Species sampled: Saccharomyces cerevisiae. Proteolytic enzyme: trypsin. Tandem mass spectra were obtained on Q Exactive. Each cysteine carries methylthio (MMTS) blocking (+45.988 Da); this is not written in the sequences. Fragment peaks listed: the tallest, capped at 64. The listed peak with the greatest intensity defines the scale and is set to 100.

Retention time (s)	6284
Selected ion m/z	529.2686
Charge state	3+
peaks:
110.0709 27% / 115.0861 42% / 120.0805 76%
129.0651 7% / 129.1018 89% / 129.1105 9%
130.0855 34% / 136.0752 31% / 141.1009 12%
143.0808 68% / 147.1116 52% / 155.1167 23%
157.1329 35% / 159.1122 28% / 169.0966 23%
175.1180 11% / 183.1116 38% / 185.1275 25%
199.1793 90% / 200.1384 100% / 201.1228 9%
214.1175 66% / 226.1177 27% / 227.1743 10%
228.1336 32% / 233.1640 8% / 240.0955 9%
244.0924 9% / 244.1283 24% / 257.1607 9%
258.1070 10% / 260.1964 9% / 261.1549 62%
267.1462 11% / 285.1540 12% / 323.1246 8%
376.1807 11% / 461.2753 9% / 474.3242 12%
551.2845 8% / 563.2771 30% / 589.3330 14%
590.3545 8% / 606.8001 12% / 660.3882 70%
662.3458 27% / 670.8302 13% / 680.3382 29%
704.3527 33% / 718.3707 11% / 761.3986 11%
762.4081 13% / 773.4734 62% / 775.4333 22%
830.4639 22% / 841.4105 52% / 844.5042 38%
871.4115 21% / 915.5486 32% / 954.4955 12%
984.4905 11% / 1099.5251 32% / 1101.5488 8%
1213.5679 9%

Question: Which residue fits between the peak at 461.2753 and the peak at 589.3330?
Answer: The gap comes to 128.0577. The residue that fits is glutamine (Q), residue mass 128.0586.

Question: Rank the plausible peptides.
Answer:
  NLEQFIHDQSLNK	firm

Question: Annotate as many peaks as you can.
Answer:
* 147.11 = y1
* 261.15 = y2
* 461.28 = y4
* 589.33 = y5
* 704.35 = y6
* 841.41 = y7
* 954.50 = y8
* 1101.55 = y9
* 551.28 = y9++
* 228.13 = b2
* 129.10 = y1-H2O
* 130.09 = y1-NH3
* 244.13 = y2-NH3
* 606.80 = y10-NH3++
* 670.83 = y11-H2O++
* 200.14 = a2
* 110.07 = immonium H
* 120.08 = immonium F

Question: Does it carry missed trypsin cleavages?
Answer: No site was missed.

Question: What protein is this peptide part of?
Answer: Exocyst complex component SEC8 (SEC8, P32855), residues 285 to 297.

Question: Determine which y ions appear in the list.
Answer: y1, y2, y4, y5, y6, y7, y8 and y9.

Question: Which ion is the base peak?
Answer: Peak m/z 200.1384 -> a2: the first 2 residues (NL), charge 1+, minus CO.